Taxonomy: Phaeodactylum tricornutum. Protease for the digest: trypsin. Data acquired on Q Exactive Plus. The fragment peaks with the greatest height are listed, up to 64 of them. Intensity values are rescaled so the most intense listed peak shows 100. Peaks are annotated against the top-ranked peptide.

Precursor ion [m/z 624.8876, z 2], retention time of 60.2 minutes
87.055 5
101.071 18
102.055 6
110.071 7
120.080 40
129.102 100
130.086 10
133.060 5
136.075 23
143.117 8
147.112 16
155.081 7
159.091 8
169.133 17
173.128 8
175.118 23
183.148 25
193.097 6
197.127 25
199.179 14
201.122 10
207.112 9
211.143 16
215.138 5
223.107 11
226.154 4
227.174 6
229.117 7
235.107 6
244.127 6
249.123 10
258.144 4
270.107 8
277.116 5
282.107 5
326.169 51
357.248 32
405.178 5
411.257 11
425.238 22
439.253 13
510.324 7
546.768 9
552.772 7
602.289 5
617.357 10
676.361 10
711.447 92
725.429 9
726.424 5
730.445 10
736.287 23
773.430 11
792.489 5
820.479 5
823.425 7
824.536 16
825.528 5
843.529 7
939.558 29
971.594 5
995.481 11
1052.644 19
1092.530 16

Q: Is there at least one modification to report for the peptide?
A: No, nothing to report.

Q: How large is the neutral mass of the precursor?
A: 1247.761 Da = 2 × (m/z − 1.00728).

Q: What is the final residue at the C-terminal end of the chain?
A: Arginine (R)

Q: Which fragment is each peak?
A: 175.12 = y_1 +R | 711.45 = y_6 | 824.54 = y_7 +I | 939.56 = y_8 +D | 1052.64 = y_9 +I | 197.13 = b_2 +VP | 425.24 = b_4 +ID | 617.36 = b_6-18 | 169.13 = a_2 | 326.17 = internal PID | 439.25 = internal PIDI | 101.07 = imm(Q)

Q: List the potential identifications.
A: VPIDIPVVQIR
Match probability: 99%